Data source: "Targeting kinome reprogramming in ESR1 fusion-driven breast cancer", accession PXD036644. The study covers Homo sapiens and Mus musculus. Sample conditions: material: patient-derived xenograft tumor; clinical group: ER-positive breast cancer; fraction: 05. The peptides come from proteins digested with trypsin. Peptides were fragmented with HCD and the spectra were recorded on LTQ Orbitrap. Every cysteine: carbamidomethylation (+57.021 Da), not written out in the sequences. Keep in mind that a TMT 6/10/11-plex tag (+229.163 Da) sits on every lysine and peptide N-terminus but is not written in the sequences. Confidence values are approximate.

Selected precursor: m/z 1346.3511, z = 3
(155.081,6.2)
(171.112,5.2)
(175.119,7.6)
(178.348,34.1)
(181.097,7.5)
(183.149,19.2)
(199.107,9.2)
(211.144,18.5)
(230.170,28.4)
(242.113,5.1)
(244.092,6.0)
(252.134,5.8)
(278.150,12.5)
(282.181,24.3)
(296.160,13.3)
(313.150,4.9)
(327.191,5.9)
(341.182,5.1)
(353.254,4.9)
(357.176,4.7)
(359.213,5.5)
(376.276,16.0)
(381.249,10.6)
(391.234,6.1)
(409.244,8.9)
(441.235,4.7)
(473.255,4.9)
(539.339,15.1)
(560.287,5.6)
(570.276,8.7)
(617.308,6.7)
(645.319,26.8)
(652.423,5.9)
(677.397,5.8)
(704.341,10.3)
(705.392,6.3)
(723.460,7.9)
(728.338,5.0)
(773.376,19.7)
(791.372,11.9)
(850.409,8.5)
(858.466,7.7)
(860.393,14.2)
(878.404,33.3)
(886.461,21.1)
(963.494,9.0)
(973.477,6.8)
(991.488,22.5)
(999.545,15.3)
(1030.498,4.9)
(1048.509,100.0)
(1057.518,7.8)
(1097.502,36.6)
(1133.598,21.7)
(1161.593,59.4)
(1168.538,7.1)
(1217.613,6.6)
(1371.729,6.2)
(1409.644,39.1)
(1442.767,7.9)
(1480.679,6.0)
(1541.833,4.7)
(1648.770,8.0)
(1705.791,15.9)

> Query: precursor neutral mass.
Multiplying (m/z − 1.00728) by 3 gives a neutral mass of 4036.031 Da.

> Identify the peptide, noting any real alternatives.
ENSGSSSIGIPIAVPTPSPPTIGPAAPGSAPGSQYGTMTR, 0.99

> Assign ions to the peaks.
155.081: internal GP | 171.112: internal IG | 175.119: y1 | 181.097: internal PT-H2O | 183.149: internal IP-CO | 199.107: internal PT | 211.144: internal IP | 230.170: cleaved tag | 242.113: internal PGS | 278.150: internal PTP-H2O | 282.181: internal PIA | 296.160: internal PTP | 313.150: internal APGS | 359.213: b1 | 381.249: internal IGIP | 409.244: internal PPTI | 473.255: b2 | 560.287: b3 | 617.308: b4 | 704.341: b5 | 728.338: y6 | 791.372: b6 | 850.409: a7 | 860.393: b7-H2O | 878.404: b7 | 963.494: a8 | 973.477: b8-H2O | 991.488: b8 | 1030.498: b9-H2O | 1048.509: b9 | 1057.518: y22²⁺ | 1097.502: y10 | 1133.598: a10 | 1161.593: b10 | 1168.538: y11 | 1371.729: b12 | 1409.644: y14 | 1442.767: b13 | 1480.679: y15 | 1541.833: b14 | 1648.770: y17 | 1705.791: y18

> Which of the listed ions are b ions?
b1, b2, b3, b4, b5, b6, b7, b8, b9, b10, b12, b13 and b14.

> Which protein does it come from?
Isoform 3 of Abl interactor 1 (ABI1, Q8IZP0-3, Homo sapiens), residues 250 to 289.